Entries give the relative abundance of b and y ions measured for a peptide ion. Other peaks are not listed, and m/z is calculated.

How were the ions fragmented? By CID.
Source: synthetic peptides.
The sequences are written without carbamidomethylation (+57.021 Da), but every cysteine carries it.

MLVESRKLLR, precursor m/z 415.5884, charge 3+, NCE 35
245.1318 <6> b2;
344.2002 <1> b3;
386.7612 <8> y6^2;
401.2871 <1> y3;
451.2825 <13> y7^2;
500.8167 <100> y8^2;
557.3588 <55> y9^2

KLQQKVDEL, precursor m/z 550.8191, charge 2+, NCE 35
242.1863 <22> b2;
261.1445 <8> y2;
363.2371 <9> b6^2;
370.2449 <30> b3;
376.1714 <12> y3;
420.7505 <82> b7^2;
430.2296 <3> y7^2;
475.2399 <7> y4;
485.2718 <100> b8^2;
498.3035 <23> b4;
603.3348 <30> y5;
626.3984 <42> b5;
725.4669 <64> b6;
731.3934 <27> y6;
840.4938 <80> b7;
859.4520 <42> y7;
969.5364 <5> b8;
972.5360 <66> y8

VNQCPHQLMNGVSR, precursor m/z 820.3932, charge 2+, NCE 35
262.1510 <3> y2;
342.1772 <6> b3;
361.2194 <2> y3;
418.2408 <6> y4;
502.2079 <9> b4;
521.2665 <12> y9^2;
532.2838 <14> y5;
569.7929 <8> y10^2;
599.2606 <2> b5;
640.2872 <3> b11^2;
649.8082 <15> y11^2;
663.3243 <28> y6;
713.8375 <14> y12^2;
733.3374 <2> b13^2;
736.3195 <13> b6;
770.8590 <22> y13^2;
776.4083 <74> y7;
864.3781 <15> b7;
904.4669 <21> y8;
977.4622 <15> b8;
1041.5259 <8> y9;
1108.5027 <10> b9;
1138.5786 <100> y10;
1222.5455 <4> b10;
1279.5670 <3> b11;
1298.6093 <13> y11;
1378.6355 <8> b12;
1426.6678 <2> y12;
1465.6675 <3> b13

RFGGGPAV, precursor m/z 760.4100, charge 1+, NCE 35
286.1761 <25> y3;
304.1768 <43> b2;
343.1976 <14> y4;
361.1983 <14> b3;
400.2191 <8> y5;
418.2197 <45> b4;
457.2405 <13> y6;
475.2412 <66> b5;
572.2939 <14> b6;
604.3090 <49> y7;
643.3311 <100> b7

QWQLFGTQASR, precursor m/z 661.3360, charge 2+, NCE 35
262.1510 <6> y2;
315.1452 <9> b2;
333.1881 <8> y3;
443.2037 <15> b3;
461.2467 <13> y4;
504.2671 <3> y9^2;
556.2878 <41> b4;
562.2944 <13> y5;
597.3067 <2> y10^2;
619.3158 <100> y6;
703.3562 <10> b5;
760.3777 <2> b6;
766.3842 <66> y7;
861.4254 <4> b7;
879.4683 <28> y8;
989.4839 <3> b8;
1007.5269 <21> y9;
1060.5210 <2> b9;
1147.5531 <2> b10

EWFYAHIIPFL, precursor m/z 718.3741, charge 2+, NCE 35
279.1703 <5> y2;
316.1292 <3> b2;
376.2231 <87> y3;
417.6821 <2> b6^2;
474.2242 <15> b7^2;
489.3072 <5> y4;
530.7662 <5> b8^2;
560.8131 <4> y9^2;
579.2925 <4> b9^2;
602.3912 <6> y5;
626.2609 <4> b4;
652.8268 <74> b10^2;
653.8528 <25> y10^2;
697.2980 <2> b5;
739.4501 <1> y6;
810.4872 <1> y7;
947.4410 <2> b7;
973.5505 <2> y8;
1060.5250 <100> b8;
1120.6190 <5> y9;
1157.5779 <1> b9;
1304.6462 <2> b10

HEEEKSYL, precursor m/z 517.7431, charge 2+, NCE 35
267.1088 <61> b2;
295.1652 <40> y2;
327.1481 <8> b5^2;
370.6641 <8> b6^2;
382.1973 <8> y3;
396.1514 <19> b3;
452.1958 <99> b7^2;
510.2922 <15> y4;
525.1940 <47> b4;
639.3348 <19> y5;
653.2889 <100> b5;
740.3210 <16> b6;
768.3774 <69> y6;
897.4200 <48> y7;
903.3843 <5> b7

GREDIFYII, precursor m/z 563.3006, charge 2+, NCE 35
245.1860 <7> y2;
408.2493 <2> y3;
441.2112 <9> b7^2;
458.1994 <1> b4;
497.7533 <100> b8^2;
534.7899 <3> y8^2;
555.3177 <7> y4;
571.2834 <2> b5;
718.3519 <5> b6;
881.4152 <21> b7;
994.4993 <10> b8

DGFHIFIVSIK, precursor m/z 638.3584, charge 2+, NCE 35
260.1969 <10> y2;
285.6372 <5> b5^2;
347.2289 <8> y3;
359.1714 <2> b6^2;
410.2706 <5> y7^2;
415.7134 <2> b7^2;
446.2973 <22> y4;
457.1830 <35> b4;
465.2476 <5> b8^2;
478.8000 <62> y8^2;
508.7636 <10> b9^2;
552.3342 <20> y9^2;
559.3813 <38> y5;
565.3057 <30> b10^2;
570.2671 <45> b5;
580.8450 <100> y10^2;
706.4498 <85> y6;
717.3355 <15> b6;
819.5339 <55> y7;
830.4196 <12> b7;
929.4880 <20> b8;
956.5928 <20> y8;
1016.5200 <10> b9;
1129.6040 <5> b10

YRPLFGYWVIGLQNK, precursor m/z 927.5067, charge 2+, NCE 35
261.1557 <3> y2;
320.1717 <14> b2;
389.2143 <7> y3;
417.2245 <2> b3;
479.2794 <1> y8^2;
502.2984 <9> y4;
530.3085 <6> b4;
542.2742 <11> b8^2;
559.3198 <46> y5;
560.8111 <12> y9^2;
591.8083 <7> b9^2;
648.3504 <2> b10^2;
662.8561 <2> y11^2;
672.4039 <44> y6;
676.8611 <5> b11^2;
677.3770 <18> b5;
719.3981 <2> y12^2;
733.4032 <7> b12^2;
734.3984 <8> b6;
767.9245 <5> y13^2;
771.4723 <21> y7;
797.4324 <9> b13^2;
845.9750 <8> y14^2;
854.4539 <11> b14^2;
897.4617 <27> b7;
957.5516 <16> y8;
1083.5410 <30> b8;
1120.6150 <4> y9;
1177.6365 <15> y10;
1182.6095 <70> b9;
1295.6935 <100> b10;
1324.7048 <9> y11;
1352.7150 <21> b11;
1437.7889 <10> y12;
1465.7991 <43> b12;
1534.8417 <49> y13;
1593.8577 <29> b13;
1707.9005 <6> b14

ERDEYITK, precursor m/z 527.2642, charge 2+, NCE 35
248.1605 <41> y2;
262.6576 <5> y4^2;
286.1510 <12> b2;
327.1789 <3> y5^2;
347.1456 <3> b5^2;
361.2445 <11> y3;
384.6924 <5> y6^2;
401.1779 <28> b3;
403.6876 <9> b6^2;
454.2114 <21> b7^2;
462.7429 <74> y7^2;
530.2205 <2> b4;
653.3505 <29> y5;
693.2839 <28> b5;
768.3774 <23> y6;
806.3679 <100> b6;
907.4156 <55> b7;
924.4785 <6> y7

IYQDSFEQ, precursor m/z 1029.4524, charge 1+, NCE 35
405.2133 <10> b3;
423.1874 <2> y3;
510.2195 <9> y4;
520.2402 <9> b4;
607.2722 <24> b5;
625.2464 <30> y5;
753.3050 <28> y6;
754.3406 <74> b6;
883.3832 <100> b7;
916.3683 <3> y7